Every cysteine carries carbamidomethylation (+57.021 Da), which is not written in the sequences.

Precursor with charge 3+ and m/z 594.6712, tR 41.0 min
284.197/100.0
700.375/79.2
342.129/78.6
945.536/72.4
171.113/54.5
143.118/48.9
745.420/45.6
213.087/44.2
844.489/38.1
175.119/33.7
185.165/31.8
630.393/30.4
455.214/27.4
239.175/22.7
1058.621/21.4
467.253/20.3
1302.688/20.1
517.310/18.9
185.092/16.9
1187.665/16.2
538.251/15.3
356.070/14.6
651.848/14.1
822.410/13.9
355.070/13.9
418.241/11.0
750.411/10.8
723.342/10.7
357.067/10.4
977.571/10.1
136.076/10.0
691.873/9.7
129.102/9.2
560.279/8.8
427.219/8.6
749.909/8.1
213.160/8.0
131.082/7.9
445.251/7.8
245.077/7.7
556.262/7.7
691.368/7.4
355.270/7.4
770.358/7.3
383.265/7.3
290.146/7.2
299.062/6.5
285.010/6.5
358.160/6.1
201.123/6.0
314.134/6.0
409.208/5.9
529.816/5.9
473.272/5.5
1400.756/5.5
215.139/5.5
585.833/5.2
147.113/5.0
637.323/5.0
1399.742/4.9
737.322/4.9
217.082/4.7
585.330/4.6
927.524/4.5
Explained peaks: b3+ (284.20), y12++ (700.38), int(PDE) (342.13), y8+ (945.54), b2+ (171.11), a2+ (143.12), y6+ (745.42), int(PD) (213.09), y7+ (844.49), y1+ (175.12), int(LV-CO) (185.17), y5+ (630.39), int(PDEL) (455.21), y9+ (1058.62), y11+ (1302.69), y4+ (517.31), int(PD-CO) (185.09), y10+ (1187.67), y11++ (651.85), y3+ (418.24), y13++ iso1 (750.41), y12-H2O++ iso1 (691.87), y13++ (749.91), int(LV) (213.16), int(DE) (245.08), int(PDELT) (556.26), y12-H2O++ (691.37), a4+ (355.27), b4+ (383.27), y2+ (290.15), int(DEL) (358.16), int(TV) (201.12), y9++ (529.82), y8++ (473.27), y12+ iso1 (1400.76), int(LT) (215.14), y10-H2O++ iso1 (585.83), y12+ (1399.74), int(DE-CO) (217.08), y10-H2O++ (585.33), y8-H2O+ (927.52)
Rank 1: GLLVPDELTVDIVKDR, almost certain
Modifications: none
Chemical formula: C79H136N20O26
Theoretical neutral mass: 1780.9935 Da
Error: -0.9 ppm
Share of listed intensity explained: 80%
Cleavages seen: 14 of 15
Precursor neutral mass: 1780.992 Da

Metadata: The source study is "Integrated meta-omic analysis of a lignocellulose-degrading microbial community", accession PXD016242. Experimental condition: organism: SEM1b microbial consortium (Ruminiclostridium thermocellum, Coprothermobacter proteolyticus, Methanothermobacter thermautotrophicus and others); material: cells from culture; medium: spruce cellulose medium; time: 13 h. Digested with trypsin. Instrument: Q Exactive; fragmentation: HCD.